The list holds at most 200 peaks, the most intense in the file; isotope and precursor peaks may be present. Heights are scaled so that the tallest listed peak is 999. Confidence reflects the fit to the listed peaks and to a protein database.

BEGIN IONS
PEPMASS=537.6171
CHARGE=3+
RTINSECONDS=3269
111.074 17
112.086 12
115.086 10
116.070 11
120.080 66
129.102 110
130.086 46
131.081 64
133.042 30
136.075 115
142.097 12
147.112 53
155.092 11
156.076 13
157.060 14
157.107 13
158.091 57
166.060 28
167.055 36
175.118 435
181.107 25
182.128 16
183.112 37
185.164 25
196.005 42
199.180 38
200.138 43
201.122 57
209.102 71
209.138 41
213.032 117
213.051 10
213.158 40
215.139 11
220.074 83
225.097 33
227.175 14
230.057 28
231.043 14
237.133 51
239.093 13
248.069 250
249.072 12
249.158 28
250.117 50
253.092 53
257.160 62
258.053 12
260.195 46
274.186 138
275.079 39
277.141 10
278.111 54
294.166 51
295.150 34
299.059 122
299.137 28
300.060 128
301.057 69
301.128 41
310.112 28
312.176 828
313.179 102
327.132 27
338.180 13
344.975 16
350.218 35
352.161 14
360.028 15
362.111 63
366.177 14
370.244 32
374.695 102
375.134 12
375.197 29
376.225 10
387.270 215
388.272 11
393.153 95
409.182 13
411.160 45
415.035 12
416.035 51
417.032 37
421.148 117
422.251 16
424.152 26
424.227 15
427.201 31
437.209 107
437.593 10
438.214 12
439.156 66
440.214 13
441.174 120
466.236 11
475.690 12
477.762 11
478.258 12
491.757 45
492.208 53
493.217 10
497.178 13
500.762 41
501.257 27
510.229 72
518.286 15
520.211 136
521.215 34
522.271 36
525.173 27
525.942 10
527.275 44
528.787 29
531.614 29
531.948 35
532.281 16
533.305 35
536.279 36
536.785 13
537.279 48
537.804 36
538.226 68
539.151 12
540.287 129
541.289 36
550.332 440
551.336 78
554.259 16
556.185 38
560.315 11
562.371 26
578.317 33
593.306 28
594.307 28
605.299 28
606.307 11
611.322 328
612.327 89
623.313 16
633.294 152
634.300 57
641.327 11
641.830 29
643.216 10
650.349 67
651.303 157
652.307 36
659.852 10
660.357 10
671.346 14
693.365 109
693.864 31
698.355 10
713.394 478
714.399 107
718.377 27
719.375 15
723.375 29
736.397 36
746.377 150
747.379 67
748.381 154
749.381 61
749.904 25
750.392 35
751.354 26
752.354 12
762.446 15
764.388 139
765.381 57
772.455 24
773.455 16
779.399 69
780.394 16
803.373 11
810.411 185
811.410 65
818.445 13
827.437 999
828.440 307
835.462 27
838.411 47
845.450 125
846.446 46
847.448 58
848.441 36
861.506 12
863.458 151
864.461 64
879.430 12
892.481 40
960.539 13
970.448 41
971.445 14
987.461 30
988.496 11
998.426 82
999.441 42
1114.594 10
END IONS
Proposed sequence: EGDHVLLVHAIDHR
Conf.: 0.99
Formula: C70H111N23O21
Calculated monoisotopic mass: 1609.8325 Da
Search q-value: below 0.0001
Source protein: UspA domain-containing protein (MEDL_40570, A0A8S3TEA9)
Residues: 36-49
Organism: Mytilus edulis
Neutral mass: 1609.829 Da
Peaks accounted for: 312.176 [y2], 175.118 [y1], 611.322 [y5], 651.303 [b6], 748.381 [y6], 633.294 [b6-H2O], 863.458 [b8], 746.377 [b7-H2O], 764.388 [b7], 520.211 [b5-H2O], 540.287 [y4], 845.450 [b8-H2O], 421.148 [b4-H2O], 437.209 [int. HAID], 313.179 [y2 isotope], 374.695 [y6++], 612.327 [y5 isotope], 747.379 [b7-H2O isotope], 439.156 [b4], 864.461 [b8 isotope], 749.381 [y6 isotope], 847.448 [y7], 634.300 [b6-H2O isotope], 158.091 [y1-NH3], 294.166 [y2-H2O], 846.446 [b8-H2O isotope], 491.757 [b9-H2O++], 411.160 [a4], 527.275 [b10-H2O++], 500.762 [b9++], 736.397 [a7], 522.271 [y4-H2O], 541.289 [y4 isotope], 652.307 [b6 isotope], 531.948 [precursor-H2O+++ isotope], 350.218 [int. HVL], 521.215 [b5-H2O isotope], 295.150 [y2-NH3], 427.201 [y3], 531.614 [precursor-H2O+++], 375.197 [y6++ isotope], 310.112 [int. GDH], 593.306 [y5-H2O], 835.462 [a8], 623.313 [a6], 532.281 [precursor-H2O+++ 2nd isotope], 424.227 [y7++], 352.161 [int. DHV], 366.177 [y6-NH3++], 157.107 [y1-H2O], 409.182 [int. GDHV], 960.539 [y8], 112.086 [Imm-R-NH3], 438.214 [int. HAID isotope], 641.327 [b12-H2O++]
Further peaks fit a co-eluting peptide: SC(cam)NYYIVR (2+, m/z 537.75): 248.069 [b2], 274.186 [y2], 362.111 [b3], 387.270 [y3], 525.173 [b4], 550.332 [y4], 713.394 [y5], 827.437 [y6], 987.461 [y7]

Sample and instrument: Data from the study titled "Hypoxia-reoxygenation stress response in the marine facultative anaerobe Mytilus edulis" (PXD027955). Species: Mytilus edulis. Recorded for this sample: material: digestive gland mitochondria; extract: phosphoprotein enrichment; treatment: hypoxia-reoxygenation (10 min anoxia, 15 min reoxygenation). Enzyme used for proteolysis: trypsin. The data come from Q Exactive.